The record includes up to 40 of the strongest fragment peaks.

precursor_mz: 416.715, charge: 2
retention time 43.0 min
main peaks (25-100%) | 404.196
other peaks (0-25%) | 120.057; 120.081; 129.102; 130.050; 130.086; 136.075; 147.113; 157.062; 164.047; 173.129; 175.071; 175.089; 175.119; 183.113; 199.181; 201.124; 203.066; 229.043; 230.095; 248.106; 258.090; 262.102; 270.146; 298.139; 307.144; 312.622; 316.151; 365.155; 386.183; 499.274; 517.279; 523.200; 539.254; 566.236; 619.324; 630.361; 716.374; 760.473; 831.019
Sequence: DSLIPC(cam)K, confident
Formula: C35H61N9O12S; Calculated mass: 831.4160 Da; Matched intensity: 68%; Cleavages seen: 5 of 6
Peak annotations: 129.102 y1-H2O, 130.086 y1-NH3, 147.113 y1, 173.129 int(SL-CO), 175.071 a2, 183.113 int(SL-H2O), 201.124 int(SL), 203.066 b2, 230.095 int(PC(cam)-CO), 258.090 int(PC(cam)), 298.139 b3-H2O, 307.144 y2, 316.151 b3, 386.183 y3-H2O, 404.196 y3, 517.279 y4, 630.361 y5

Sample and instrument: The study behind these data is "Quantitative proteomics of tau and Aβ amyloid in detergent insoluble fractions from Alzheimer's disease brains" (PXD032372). The sample was prepared from Homo sapiens. The sample: material: frontal cortex; clinical group: Alzheimer's disease. Digested with trypsin. MS2 spectra: HCD, acquired on Orbitrap Eclipse.